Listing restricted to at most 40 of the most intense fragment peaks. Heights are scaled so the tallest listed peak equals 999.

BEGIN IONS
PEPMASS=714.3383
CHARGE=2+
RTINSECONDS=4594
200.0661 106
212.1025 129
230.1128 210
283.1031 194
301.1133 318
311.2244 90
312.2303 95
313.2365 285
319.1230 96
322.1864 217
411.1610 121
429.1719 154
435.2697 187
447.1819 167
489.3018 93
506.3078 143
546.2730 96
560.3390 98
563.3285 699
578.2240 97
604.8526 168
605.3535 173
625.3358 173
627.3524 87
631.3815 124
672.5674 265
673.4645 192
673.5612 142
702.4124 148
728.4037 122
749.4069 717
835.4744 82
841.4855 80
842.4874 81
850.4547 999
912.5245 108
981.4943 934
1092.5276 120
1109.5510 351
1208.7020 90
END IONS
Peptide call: [+43.0058]-SSTQMTWGALFR
Match confidence: confident
Alternatives: -
Formula: C62H94N18O19S; Monoisotopic mass: 1426.6663 Da; Share of listed intensity explained: 66%; Bond coverage: 8 of 11; Protein match: Exportin-5 (XPO5, Q9HAV4); Neutral mass: 1426.662 Da; Order taken from the database: S1-T3, F11-R12
Interpreted peaks: [(200.07, "b2-H2O"), (212.10, "TQ-H2O internal"), (230.11, "TQ internal"), (301.11, "b3-H2O"), (319.12, "b3"), (322.19, "y2"), (429.17, "b4-H2O"), (435.27, "y3"), (447.18, "b4"), (506.31, "y4"), (546.27, "y9-H2O^2"), (563.33, "y5"), (578.22, "b5"), (749.41, "y6"), (850.45, "y7"), (981.49, "y8"), (1092.53, "y9-NH3"), (1109.55, "y9")]

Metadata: Sample species: Homo sapiens. The sample: strain: BT-474; material: cultured breast cancer cells; extract: full proteome, hydrophilic strong anion exchange fractionation; fraction: 2. Peptides were produced with trypsin as the protease. MS2 fragmentation method: HCD.